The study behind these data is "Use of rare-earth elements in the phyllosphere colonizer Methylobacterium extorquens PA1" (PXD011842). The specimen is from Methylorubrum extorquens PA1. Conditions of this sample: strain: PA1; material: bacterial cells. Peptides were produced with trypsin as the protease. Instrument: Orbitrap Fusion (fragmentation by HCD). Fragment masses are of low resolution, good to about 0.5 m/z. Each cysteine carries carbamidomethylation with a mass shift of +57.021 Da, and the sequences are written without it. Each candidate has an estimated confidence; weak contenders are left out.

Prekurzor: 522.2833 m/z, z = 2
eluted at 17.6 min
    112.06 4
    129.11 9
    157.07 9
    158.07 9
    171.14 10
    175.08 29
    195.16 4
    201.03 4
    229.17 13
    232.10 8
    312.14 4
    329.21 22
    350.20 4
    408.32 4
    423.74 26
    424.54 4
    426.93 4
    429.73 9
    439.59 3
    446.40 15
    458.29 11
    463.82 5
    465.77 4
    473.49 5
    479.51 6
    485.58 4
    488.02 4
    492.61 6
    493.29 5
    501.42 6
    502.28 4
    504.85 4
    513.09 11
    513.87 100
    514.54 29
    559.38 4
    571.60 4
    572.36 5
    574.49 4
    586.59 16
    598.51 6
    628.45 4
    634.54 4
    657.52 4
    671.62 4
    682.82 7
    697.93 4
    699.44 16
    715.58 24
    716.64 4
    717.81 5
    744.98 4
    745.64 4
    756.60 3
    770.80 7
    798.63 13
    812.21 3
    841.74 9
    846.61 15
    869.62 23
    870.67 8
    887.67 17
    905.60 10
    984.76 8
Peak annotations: 175.08: y1+ +R | 473.49: y5+ | 586.59: y6+ +I | 715.58: y7+ +E | 887.67: y9+ +GD | 329.21: b3+ +RGD | 458.29: b4+ +E | 571.60: b5+ +I | 628.45: b6+ +G | 699.44: b7+ +A | 798.63: b8+ +V | 869.62: b9+ +A | 312.14: b3-NH3+ | 129.11: a1+ | 716.64: y7+ isotope
Rank 1: RGDEIGAVAR [0.99]
Modified residues: none; Backbone bonds with an ion: 8 of 9; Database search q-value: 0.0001; Measured neutral mass: 1042.552 Da; Stretches of unproven order: G2-D3